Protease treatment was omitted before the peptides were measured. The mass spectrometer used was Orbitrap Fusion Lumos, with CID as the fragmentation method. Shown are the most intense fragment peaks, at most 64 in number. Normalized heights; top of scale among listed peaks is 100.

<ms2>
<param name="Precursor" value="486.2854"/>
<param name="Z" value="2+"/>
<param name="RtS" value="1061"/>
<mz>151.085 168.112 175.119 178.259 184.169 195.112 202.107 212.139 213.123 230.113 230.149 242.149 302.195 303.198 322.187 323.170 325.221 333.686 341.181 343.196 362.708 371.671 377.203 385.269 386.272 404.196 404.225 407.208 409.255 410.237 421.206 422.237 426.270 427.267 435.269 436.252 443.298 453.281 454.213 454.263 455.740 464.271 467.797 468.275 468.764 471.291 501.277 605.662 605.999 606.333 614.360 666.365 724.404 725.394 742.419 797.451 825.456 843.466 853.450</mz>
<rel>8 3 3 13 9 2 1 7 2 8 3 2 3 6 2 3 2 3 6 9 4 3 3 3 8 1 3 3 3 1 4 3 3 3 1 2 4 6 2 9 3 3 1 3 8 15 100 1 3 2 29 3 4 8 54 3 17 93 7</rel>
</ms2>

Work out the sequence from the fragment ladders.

The neutral mass of the precursor (m/z 486.2854, 2+) is 970.556 Da.

y series | from C-terminus | start H2O + H+ (19.018):
y1 175.119: +156.101 = R
y3 404.225: +229.106 = a gap that could be Q + T
y4 501.277: +97.052 = P
y5 614.360: +113.083 = L/I
y6 742.419: +128.059 = Q
y7 843.466: +101.047 = T
From the last y ion to the whole peptide (MH+): 128.10 = K

b ions read from the N-terminal end; the starting point is a proton (1.007):
b2 230.149: +229.142 = a gap that could be K + T
b4 471.291: +241.142 = a gap that could be L/I + Q
b ion 797.451: +326.160 = residues not identified by this step
MH+ less water exceeds the last b ion by 156.10, corresponding to R

Reading, N- to C-terminus: KTQLP[229.106 Da]R (unresolved stretches are given as masses). L = Leu or Ile.

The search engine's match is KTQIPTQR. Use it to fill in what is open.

The gap of 229.106 is TQ, calculated 229.106.
The peptide's calculated mass is 970.556 Da.

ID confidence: 99%
Marked peaks: 175.119 -> y1, 212.139 -> b2-18, 213.123 -> b2-17, 230.113 -> internal-TQ, 230.149 -> b2, 242.149 -> internal-QI, 341.181 -> b3-17, 343.196 -> internal-TQI, 362.708 -> y6-18^2, 404.225 -> y3, 422.237 -> y7^2, 443.298 -> a4, 453.281 -> b4-18, 454.263 -> b4-17, 471.291 -> b4, 501.277 -> y4, 614.360 -> y5, 724.404 -> y6-18, 725.394 -> y6-17, 742.419 -> y6, 797.451 -> b7, 825.456 -> y7-18, 843.466 -> y7